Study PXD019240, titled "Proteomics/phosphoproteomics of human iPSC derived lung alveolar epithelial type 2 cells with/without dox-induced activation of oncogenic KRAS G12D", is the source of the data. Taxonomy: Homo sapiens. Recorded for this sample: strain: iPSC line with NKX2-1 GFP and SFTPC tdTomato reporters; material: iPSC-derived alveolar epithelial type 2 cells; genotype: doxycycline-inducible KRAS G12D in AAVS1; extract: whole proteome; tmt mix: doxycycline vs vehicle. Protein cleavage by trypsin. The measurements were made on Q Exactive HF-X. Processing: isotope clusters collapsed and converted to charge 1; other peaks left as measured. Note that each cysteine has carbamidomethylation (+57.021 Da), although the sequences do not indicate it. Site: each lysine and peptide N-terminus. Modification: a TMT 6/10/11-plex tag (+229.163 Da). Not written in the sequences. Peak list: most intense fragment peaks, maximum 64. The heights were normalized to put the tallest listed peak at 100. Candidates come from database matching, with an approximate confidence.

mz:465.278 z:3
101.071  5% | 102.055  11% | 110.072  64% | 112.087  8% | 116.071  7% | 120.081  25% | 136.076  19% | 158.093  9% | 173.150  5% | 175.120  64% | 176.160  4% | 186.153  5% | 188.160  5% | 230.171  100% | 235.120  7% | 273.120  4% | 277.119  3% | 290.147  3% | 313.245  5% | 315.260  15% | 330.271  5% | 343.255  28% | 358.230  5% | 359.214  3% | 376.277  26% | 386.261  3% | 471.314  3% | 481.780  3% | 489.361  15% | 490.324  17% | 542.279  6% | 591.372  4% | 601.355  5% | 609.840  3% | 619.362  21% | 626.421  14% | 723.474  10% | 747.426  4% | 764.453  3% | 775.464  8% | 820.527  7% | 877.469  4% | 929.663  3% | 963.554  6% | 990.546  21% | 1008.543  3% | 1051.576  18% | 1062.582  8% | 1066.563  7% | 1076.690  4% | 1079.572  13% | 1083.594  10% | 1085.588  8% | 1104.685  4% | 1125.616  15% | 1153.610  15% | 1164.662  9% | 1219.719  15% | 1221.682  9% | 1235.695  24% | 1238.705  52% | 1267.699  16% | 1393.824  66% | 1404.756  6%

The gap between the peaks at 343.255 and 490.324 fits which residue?
Peak-to-peak difference 147.069; matches phenylalanine (F), residue mass 147.068.

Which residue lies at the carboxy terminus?
Arginine, written R.

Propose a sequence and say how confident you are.
  IFEQKDR (0.99)

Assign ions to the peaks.
whole tag = 230.17, p+ = 1393.82, y1+ = 175.12, b1+ = 343.26, immonium F = 120.08, b3+ = 619.36, y6+ = 1051.58, b2+ = 490.32, a1+ = 315.26, b6+ = 1219.72, immonium E = 102.06, y1-NH3+ = 158.09, y4+ = 775.46, immonium R-NH3 = 112.09, immonium Q = 101.07, b3-H2O+ = 601.36, b5+ = 1104.69, a3+ = 591.37, a5+ = 1076.69, b4+ = 747.43, y2-NH3+ = 273.12, y2+ = 290.15

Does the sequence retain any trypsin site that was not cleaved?
1; cleavage was missed after K5.

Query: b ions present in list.
b1, b2, b3, b4, b5 and b6.

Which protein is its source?
Eukaryotic translation initiation factor 3 subunit B (EIF3B, P55884), residues 730 to 736.